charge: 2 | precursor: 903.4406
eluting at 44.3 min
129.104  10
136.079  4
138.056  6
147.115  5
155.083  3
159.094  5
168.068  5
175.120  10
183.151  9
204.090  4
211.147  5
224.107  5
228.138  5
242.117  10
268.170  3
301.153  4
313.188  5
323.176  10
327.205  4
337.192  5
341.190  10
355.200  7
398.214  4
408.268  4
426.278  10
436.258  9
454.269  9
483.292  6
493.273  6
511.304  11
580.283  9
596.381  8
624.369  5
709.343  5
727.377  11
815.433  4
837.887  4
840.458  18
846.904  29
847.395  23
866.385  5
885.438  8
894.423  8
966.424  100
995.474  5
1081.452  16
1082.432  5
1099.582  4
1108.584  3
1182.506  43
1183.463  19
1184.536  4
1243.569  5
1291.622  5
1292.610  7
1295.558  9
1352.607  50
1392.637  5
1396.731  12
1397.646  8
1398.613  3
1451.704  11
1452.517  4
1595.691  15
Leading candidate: LPGSVGITDPC[+57.0215]ESGNFR
How sure: 0.99
Calculated mass: 1804.8414 Da
Error: +14.0 ppm
Matched intensity: 63%
Cleavages seen: 12 of 16
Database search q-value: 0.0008
From protein: Interleukin enhancer-binding factor 2 (ILF2, Q12905)
Position in protein: 281-297
Taxon: Homo sapiens
Precursor neutral mass: 1804.867 Da
Stretches of unproven order: P10-C11, S13-F16
Fragment assignments: y1 (175.120) | y5 (580.283) | y6 (709.343) | y8 (966.424) | y9 (1081.452) | y10 (1182.506) | y11 (1295.558) | y12 (1352.607) | y15 (1595.691) | y16++ (846.904) | b2 (211.147) | b3 (268.170) | b4 (355.200) | b5 (454.269) | b7 (624.369) | b9 (840.458) | y16-H2O++ (837.887) | b4-H2O (337.192) | b5-H2O (436.258) | b6-H2O (493.273) | a2 (183.151) | a4 (327.205) | a5 (426.278) | a7 (596.381) | precursor-H2O++ (894.423) | int(PG) (155.083) | int(PGS-H2O) (224.107) | int(PGS) (242.117) | int(GSVG) (301.153)

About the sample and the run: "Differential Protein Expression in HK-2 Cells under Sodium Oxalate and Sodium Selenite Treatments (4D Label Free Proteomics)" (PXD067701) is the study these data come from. Sampled organism(s): Homo sapiens. Conditions of this sample: strain: HK-2; material: cells; treatment: sodium oxalate. The protease used was trypsin. The measurements used Q Exactive as the mass spectrometer and HCD for fragmentation.